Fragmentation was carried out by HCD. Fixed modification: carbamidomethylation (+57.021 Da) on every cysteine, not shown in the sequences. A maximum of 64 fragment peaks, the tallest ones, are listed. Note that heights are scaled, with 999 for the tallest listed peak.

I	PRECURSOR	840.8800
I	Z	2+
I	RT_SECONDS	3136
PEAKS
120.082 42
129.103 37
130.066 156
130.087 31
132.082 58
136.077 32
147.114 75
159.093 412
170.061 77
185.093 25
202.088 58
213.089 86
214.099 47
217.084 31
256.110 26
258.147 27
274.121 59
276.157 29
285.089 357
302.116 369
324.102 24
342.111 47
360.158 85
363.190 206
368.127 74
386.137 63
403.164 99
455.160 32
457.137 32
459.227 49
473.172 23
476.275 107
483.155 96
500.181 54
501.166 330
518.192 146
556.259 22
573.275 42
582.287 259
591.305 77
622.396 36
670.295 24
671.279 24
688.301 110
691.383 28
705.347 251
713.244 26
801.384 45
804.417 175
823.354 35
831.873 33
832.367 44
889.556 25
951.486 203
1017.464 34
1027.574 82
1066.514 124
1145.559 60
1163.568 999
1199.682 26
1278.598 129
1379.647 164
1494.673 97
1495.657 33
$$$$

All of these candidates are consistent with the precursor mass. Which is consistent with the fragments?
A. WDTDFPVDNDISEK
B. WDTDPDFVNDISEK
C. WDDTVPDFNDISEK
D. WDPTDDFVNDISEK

Chosen: B (WDTDPDFVNDISEK). Number of matched b and y ions: 14 for A, 17 for B, 12 for C and 12 for D.

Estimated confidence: high
Interpreted peaks: 120.082 Imm-F; 129.103 y1-H2O; 130.087 y1-NH3; 147.114 y1; 159.093 Imm-W; 185.093 internal-DP-CO; 213.089 internal-DP; 217.084 internal-DT; 258.147 y2-H2O; 274.121 a2; 276.157 y2; 302.116 b2; 360.158 internal-PDF; 363.190 y3; 403.164 b3; 459.227 internal-PDFV; 476.275 y4; 500.181 b4-H2O; 518.192 b4; 573.275 internal-PDFVN; 582.287 y10++; 591.305 y5; 688.301 internal-PDFVND; 705.347 y6; 804.417 y7; 831.873 precursor-H2O++; 832.367 precursor-NH3++; 951.486 y8; 1066.514 y9; 1145.559 y10-H2O; 1163.568 y10; 1278.598 y11; 1379.647 y12; 1494.673 y13